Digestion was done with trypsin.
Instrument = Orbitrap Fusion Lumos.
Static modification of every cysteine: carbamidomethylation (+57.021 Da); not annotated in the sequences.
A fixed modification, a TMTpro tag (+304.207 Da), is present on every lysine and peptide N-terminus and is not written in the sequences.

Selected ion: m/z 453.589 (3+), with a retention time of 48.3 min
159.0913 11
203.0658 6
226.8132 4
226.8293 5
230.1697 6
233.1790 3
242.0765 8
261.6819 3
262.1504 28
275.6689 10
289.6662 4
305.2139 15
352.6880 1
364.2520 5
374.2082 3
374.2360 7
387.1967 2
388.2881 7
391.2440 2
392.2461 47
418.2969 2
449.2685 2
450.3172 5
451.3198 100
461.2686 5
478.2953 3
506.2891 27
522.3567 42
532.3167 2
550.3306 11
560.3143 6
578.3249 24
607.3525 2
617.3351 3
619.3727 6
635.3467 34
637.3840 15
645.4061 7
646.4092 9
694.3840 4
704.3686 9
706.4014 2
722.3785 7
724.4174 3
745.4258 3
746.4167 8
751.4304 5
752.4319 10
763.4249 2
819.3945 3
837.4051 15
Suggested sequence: SWGSDAK
Est. probability: 99%
Close rivals: nothing close
Formula: C48[13C]14H97N11[15N]4O18
Theoretical neutral mass: 1357.7487 Da
Bonds covered: 6 of 6
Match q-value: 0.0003
Measured neutral mass: 1357.745 Da
Order taken from the database: none
Labelled peaks: 159.0913 (Imm-W); 203.0658 (int. SD); 261.6819 (y2++); 305.2139 (cleaved tag); 364.2520 (a1+); 392.2461 (b1+); 451.3198 (y1+); 522.3567 (y2+); 550.3306 (a2+); 560.3143 (b2-H2O+); 578.3249 (b2+); 607.3525 (a3+); 617.3351 (b3-H2O+); 619.3727 (y3-H2O+); 635.3467 (b3+); 637.3840 (y3+); 694.3840 (a4+); 704.3686 (b4-H2O+); 706.4014 (y4-H2O+); 722.3785 (b4+); 724.4174 (y4+); 763.4249 (y5-H2O+); 819.3945 (b5-H2O+); 837.4051 (b5+)